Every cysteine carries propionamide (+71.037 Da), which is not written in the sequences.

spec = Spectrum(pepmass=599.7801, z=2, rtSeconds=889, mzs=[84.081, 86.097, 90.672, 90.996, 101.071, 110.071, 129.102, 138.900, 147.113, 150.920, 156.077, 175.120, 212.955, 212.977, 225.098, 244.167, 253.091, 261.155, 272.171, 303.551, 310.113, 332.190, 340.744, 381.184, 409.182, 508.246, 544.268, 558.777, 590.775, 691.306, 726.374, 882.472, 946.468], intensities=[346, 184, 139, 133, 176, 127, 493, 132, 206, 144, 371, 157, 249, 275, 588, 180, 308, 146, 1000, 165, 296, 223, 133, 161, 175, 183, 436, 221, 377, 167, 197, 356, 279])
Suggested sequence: N[+0.9840]HGVVM[+15.9949]PDANK
Assignment confidence: 98%
Molecular formula: C49H79N15O18S
Explained intensity: 54%
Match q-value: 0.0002
Protein match: Methylmalonate-semialdehyde/malonate-semialdehyde dehydrogenase [acylating], mitochondrial (ALDH6A1, Q07536)
Location: 290-300
Protein's organism: Bos taurus
Explained peaks:
147.113,y1
261.155,y2
332.190,y3
544.268,y5
691.306,y6
946.468,y9
253.091,b2
310.113,b3
409.182,b4
508.246,b5
129.102,y1-H2O
726.374,y7-CH4SO
225.098,a2
381.184,a4
590.775,parent-H2O++
84.081,imm(K-NH3)
110.071,imm(H)

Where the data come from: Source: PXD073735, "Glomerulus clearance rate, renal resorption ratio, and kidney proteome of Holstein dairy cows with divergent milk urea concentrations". The material is from Bos taurus. The protease here was trypsin. Spectrometer: Q Exactive HF.